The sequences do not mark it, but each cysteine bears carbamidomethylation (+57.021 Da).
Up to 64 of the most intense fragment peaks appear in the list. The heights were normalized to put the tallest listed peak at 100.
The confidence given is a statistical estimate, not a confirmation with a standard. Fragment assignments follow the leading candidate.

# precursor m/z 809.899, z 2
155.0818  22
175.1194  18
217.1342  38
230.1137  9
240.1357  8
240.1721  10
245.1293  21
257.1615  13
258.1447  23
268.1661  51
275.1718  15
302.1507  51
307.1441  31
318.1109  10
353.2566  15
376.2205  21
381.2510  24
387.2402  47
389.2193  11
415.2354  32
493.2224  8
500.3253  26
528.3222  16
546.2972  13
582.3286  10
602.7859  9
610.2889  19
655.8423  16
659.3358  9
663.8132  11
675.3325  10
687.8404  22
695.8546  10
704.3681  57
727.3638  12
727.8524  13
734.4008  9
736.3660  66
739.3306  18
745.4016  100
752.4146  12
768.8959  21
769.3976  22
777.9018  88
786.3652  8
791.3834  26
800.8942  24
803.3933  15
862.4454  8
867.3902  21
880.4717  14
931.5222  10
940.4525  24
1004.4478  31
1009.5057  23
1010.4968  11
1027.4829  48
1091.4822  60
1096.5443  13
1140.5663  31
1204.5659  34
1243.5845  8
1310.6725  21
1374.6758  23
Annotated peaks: 155.0818: int. PG | 217.1342: a2 | 230.1137: int. TQ | 245.1293: b2 | 257.1615: y2-H2O | 258.1447: y2-NH3 | 268.1661: int. PGL | 275.1718: y2 | 302.1507: b3 | 376.2205: y3 | 381.2510: int. PGLL | 387.2402: a4 | 415.2354: b4 | 500.3253: a5 | 528.3222: b5 | 602.7859: y10^2 | 610.2889: y5 | 655.8423: y12-CH4SO^2 | 659.3358: y11^2 | 663.8132: b12-H2O^2 | 675.3325: y6-CH4SO | 687.8404: y12^2 | 704.3681: y13-CH4SO^2 | 727.3638: y13-H2O^2 | 734.4008: b7-H2O | 736.3660: y13^2 | 739.3306: y6 | 752.4146: b7 | 777.9018: parent-CH4SO^2 | 800.8942: parent-H2O^2 | 803.3933: y7-CH4SO | 867.3902: y7 | 880.4717: b8 | 940.4525: y8-CH4SO | 1004.4478: y8 | 1009.5057: b9 | 1027.4829: y9-CH4SO | 1091.4822: y9 | 1096.5443: b10 | 1140.5663: y10-CH4SO | 1204.5659: y10 | 1243.5845: b11 | 1310.6725: y12-CH4SO | 1374.6758: y12
Sequences that fit:
1) FPGLLSHQESM[Oxidation]TQK | very strong
Mods: oxidation on M11; Molecular formula: C70H111N19O23S; Theoretical neutral mass: 1617.7821 Da; Organism: Bombyx mori; Residues the ladder does not order: Q13-K14

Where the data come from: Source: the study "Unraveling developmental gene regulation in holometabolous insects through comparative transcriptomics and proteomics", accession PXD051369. Taxon: Bombyx mori. Digestion was done with trypsin. Precursors were fragmented using HCD; instrument: Orbitrap Exploris 480.